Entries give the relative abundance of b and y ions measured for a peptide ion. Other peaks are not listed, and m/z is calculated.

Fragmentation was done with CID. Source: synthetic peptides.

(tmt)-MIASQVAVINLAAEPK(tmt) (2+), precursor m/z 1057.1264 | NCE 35
```text
[361.2107,70] = b1
[376.2757,70] = y1
[473.3285,999] = y2
[474.2948,170] = b2
[545.3318,120] = b3
[602.3711,120] = y3
[632.3639,80] = b4
[673.4082,210] = y4
[744.4453,250] = y5
[760.4225,300] = b5
[857.5294,110] = y6
[859.4909,470] = b6
[930.5280,490] = b7
[971.5723,430] = y7
[1029.5964,689] = b8
[1084.6564,390] = y8
[1142.6805,480] = b9
[1183.7247,200] = y9
[1254.7620,390] = y10
[1256.7234,200] = b10
[1353.8303,170] = y11
[1369.8075,280] = b11
[1440.8446,250] = b12
[1481.8889,60] = y12
[1511.8817,190] = b13
[1568.9209,110] = y13
[1639.9580,110] = y14
[1640.9243,599] = b14
[1753.0421,40] = y15
```

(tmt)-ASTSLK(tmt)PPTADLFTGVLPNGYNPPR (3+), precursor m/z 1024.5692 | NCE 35
```text
[301.2073,10] = b1
[352.1797,20] = y6++
[369.2245,50] = y3
[388.2393,30] = b2
[483.2674,30] = y4
[489.2870,30] = b3
[514.2696,10] = y9++
[523.8342,330] = b6++
[572.3605,30] = b7++
[576.3190,40] = b4
[646.3307,10] = y5
[671.4108,70] = b9++
[689.4031,60] = b5
[703.3522,40] = y6
[706.9293,100] = b10++
[716.3726,10] = y13++
[764.4427,999] = b11++
[817.3951,40] = y7
[820.9848,180] = b12++
[830.4281,20] = y15++
[894.5190,150] = b13++
[914.4479,519] = y8
[916.4705,70] = y17++
[945.0428,200] = b14++
[964.9969,140] = y18++
[973.5536,210] = b15++
[1013.5233,40] = y19++
[1027.5320,10] = y9
[1046.6610,310] = b6
[1079.6299,370] = b17++
[1126.6003,50] = y10
[1128.1562,10] = b18++
[1183.6218,160] = y11
[1185.1776,50] = b19++
[1192.1522,60] = y20++
[1213.6884,20] = b20++
[1240.7666,10] = b8
[1248.6942,10] = y21++
[1284.6696,160] = y12
[1292.2102,40] = y22++
[1295.2201,20] = b21++
[1342.7341,40] = y23++
[1352.2416,70] = b22++
[1386.2501,80] = y24++
[1400.7679,100] = b23++
[1412.8513,10] = b10
[1431.7379,100] = y13
[1449.2943,50] = b24++
[1527.8783,20] = b11
[1544.8220,160] = y14
[1659.8489,20] = y15
[1730.8860,20] = y16
```

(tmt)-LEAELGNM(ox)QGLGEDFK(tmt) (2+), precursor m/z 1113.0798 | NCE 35
```text
[376.2757,333] = y1
[472.2969,222] = b2
[523.3442,999] = y2
[543.3340,111] = b3
[638.3711,222] = y3
[672.3766,555] = b4
[785.4606,444] = b5
[824.4351,444] = y5
[842.4821,111] = b6
[937.5192,222] = y6
[956.5250,222] = b7
[994.5406,333] = y7
[1103.5604,666] = b8
[1231.6190,222] = b9
[1269.6346,222] = y9
[1401.7245,333] = b11
[1440.6991,444] = y11
[1553.7831,333] = y12
[1587.7886,222] = b13
[1682.8257,111] = y13
[1702.8156,777] = b14
[1753.8628,222] = y14
[1849.8839,111] = b15
```

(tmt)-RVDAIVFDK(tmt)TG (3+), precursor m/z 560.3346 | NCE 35
```text
[177.0870,10] = y2
[193.6393,40] = b1++
[243.1735,20] = b2++
[300.6870,999] = b3++
[336.2055,230] = b4++
[386.2713,20] = b1
[392.7476,360] = b5++
[398.7238,30] = y5++
[442.2818,569] = b6++
[485.3397,20] = b2
[504.8000,20] = y7++
[515.8160,160] = b7++
[534.3448,490] = y3
[573.3295,659] = b8++
[600.3667,40] = b3
[649.3718,290] = y4
[671.4038,50] = b4
[751.9584,130] = b9++
[784.4879,180] = b5
[796.4402,450] = y5
[883.5563,130] = b6
[895.5087,110] = y6
[1008.5927,30] = y7
[1030.6246,10] = b7
[1079.6299,180] = y8
[1145.6516,20] = b8
```

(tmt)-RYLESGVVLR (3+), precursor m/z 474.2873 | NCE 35
```text
[175.1190,230] = y1
[193.6393,70] = b1++
[243.6736,10] = y4++
[272.1843,20] = y5++
[275.1710,40] = b2++
[288.2030,80] = y2
[315.7003,20] = y6++
[331.7130,60] = b3++
[380.2216,10] = y7++
[386.2713,40] = b1
[387.2714,250] = y3
[396.2343,330] = b4++
[436.7636,40] = y8++
[439.7503,70] = b5++
[468.2610,450] = b6++
[486.3398,80] = y4
[517.7952,440] = b7++
[518.2953,210] = y9++
[543.3613,220] = y5
[549.3347,10] = b2
[567.3295,999] = b8++
[623.8715,450] = b9++
[630.3933,390] = y6
[662.4187,30] = b3
[759.4359,70] = y7
[791.4613,30] = b4
[872.5200,30] = y8
[935.5148,30] = b6
[1034.5833,70] = b7
[1035.5834,50] = y9
[1133.6516,60] = b8
```

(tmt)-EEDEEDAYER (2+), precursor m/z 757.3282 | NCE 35
```text
[359.2128,60] = b1
[467.2249,20] = y3
[488.2554,100] = b2
[538.2620,999] = y4
[603.2823,529] = b3
[653.2889,130] = y5
[732.3250,110] = b4
[782.3315,60] = y6
[861.3676,140] = b5
[911.3741,370] = y7
[976.3945,869] = b6
[1026.4010,90] = y8
[1047.4316,160] = b7
[1155.4436,60] = y9
[1210.4949,90] = b8
[1339.5375,180] = b9
```

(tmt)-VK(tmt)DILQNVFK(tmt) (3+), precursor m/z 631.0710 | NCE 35
```text
[329.2386,30] = b1
[343.7519,30] = b2++
[376.2757,130] = y1
[401.2654,999] = b3++
[457.8074,310] = b4++
[514.3494,400] = b5++
[523.3442,639] = y2
[578.3787,460] = b6++
[622.4125,160] = y3
[635.4002,320] = b7++
[684.9344,410] = b8++
[686.4965,10] = b2
[736.4555,270] = y4
[758.4686,100] = b9++
[781.9872,80] = y9++
[801.5234,40] = b3
[864.5141,90] = y5
[914.6075,30] = b4
[977.5981,60] = y6
[1027.6915,60] = b5
[1090.6823,120] = y7
[1155.7501,20] = b6
```

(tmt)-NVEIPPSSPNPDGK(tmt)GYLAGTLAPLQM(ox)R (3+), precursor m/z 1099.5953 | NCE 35
```text
[344.2131,40] = b1
[443.2816,80] = b2
[572.3242,400] = b3
[660.3497,80] = y5
[685.4082,599] = b4
[879.5137,320] = b6
[911.0164,639] = y15++
[946.0199,80] = b14++
[966.5458,40] = b7
[968.5298,120] = y16++
[1002.5401,40] = y9
[1017.0562,120] = y17++
[1053.5778,80] = b8
[1056.0623,120] = b16++
[1073.5771,120] = y10
[1112.6044,40] = b17++
[1122.6040,120] = y19++
[1148.1229,80] = b18++
[1166.1200,80] = y20++
[1176.6337,40] = b19++
[1209.6361,40] = y21++
[1227.1575,80] = b20++
[1258.1625,80] = y22++
[1264.6735,80] = b10
[1283.6995,80] = b21++
[1306.6888,999] = y23++
[1319.2180,80] = b22++
[1363.2308,120] = y24++
[1406.7461,80] = y13
[1427.7522,80] = y25++
[1476.7532,280] = b12
[1561.8335,120] = b26++
[1821.0254,40] = y15
```

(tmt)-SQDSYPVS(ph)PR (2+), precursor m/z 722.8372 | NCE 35
```text
[272.1717,669] = y2
[317.2022,30] = b1
[439.1701,50] = y3
[445.2608,60] = b2
[538.2385,60] = y4
[560.2878,999] = b3
[564.7397,10] = y9++
[635.2913,340] = y5
[647.3198,100] = b4
[798.3546,60] = y6
[810.3831,480] = b5
[885.3866,490] = y7
[907.4359,10] = b6
[1000.4136,30] = y8
[1006.5043,140] = b7
[1173.5027,50] = b8
[1270.5554,30] = b9
```

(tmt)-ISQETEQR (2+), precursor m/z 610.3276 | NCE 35
```text
[175.1190,50] = y1
[267.1375,70] = y4++
[303.1775,649] = y2
[331.6588,30] = y5++
[343.2543,110] = b1
[395.6881,10] = y6++
[430.2863,80] = b2
[432.2201,60] = y3
[439.2041,30] = y7++
[533.2678,360] = y4
[558.3448,100] = b3
[662.3104,30] = y5
[687.3875,400] = b4
[788.4351,160] = b5
[790.3690,110] = y6
[877.4010,430] = y7
[917.4777,999] = b6
[1045.5364,260] = b7
```

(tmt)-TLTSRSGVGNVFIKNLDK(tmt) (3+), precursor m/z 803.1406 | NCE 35
```text
[331.2179,10] = b1
[376.2757,310] = y1
[491.3027,100] = y2
[601.8382,20] = b10++
[603.3764,30] = y8++
[604.3867,20] = y3
[632.3817,10] = b4
[688.9086,889] = y10++
[718.4297,290] = y4
[781.4486,30] = b13++
[788.4828,70] = b5
[810.4695,500] = y13++
[845.4961,999] = b14++
[846.5247,150] = y5
[888.5201,60] = y14++
[902.5176,340] = b15++
[959.0596,50] = b16++
[959.6087,70] = y6
[1016.5731,360] = b17++
[1031.6046,110] = b8
[1376.8099,20] = y10
[1448.8059,20] = b12
[1532.8998,10] = y12
```